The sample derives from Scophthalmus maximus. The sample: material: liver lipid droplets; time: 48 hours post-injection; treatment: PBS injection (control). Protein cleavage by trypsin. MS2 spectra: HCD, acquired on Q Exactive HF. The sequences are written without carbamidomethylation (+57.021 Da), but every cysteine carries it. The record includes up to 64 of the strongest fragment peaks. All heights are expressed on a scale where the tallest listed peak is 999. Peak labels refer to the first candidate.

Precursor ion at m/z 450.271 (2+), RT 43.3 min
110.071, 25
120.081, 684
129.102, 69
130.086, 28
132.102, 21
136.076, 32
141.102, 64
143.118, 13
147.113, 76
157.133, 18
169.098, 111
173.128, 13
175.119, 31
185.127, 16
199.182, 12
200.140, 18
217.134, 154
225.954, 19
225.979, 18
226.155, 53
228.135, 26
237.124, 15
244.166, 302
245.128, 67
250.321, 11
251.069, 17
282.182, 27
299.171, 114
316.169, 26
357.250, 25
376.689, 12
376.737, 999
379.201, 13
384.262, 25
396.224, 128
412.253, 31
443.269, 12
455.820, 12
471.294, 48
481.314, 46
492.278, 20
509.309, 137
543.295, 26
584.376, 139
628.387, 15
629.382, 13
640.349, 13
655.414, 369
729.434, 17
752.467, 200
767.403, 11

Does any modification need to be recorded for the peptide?
No, none.

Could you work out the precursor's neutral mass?
Take the m/z, subtract 1.00728, multiply what remains by 2, and you get 898.527 Da.

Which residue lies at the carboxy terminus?
Lysine, i.e. K.

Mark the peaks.
y7++ 376.74
Imm-F 120.08
y6 655.41
y2 244.17
y7 752.47
a2 217.13
y5 584.38
internal PAINI 509.31
internal PAIN 396.22
internal AIN 299.17
internal PA 169.10
y1 147.11
y1-H2O 129.10
b2 245.13
internal PA-CO 141.10
y2-H2O 226.16
y4 471.29
internal AINI 412.25
y1-NH3 130.09
internal PAI 282.18
b3 316.17
b5 543.30
internal IN 228.14
y3 357.25
internal IN-CO 200.14
internal AI-CO 157.13
internal AI 185.13

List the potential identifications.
{"FPAINIPK": "99%"}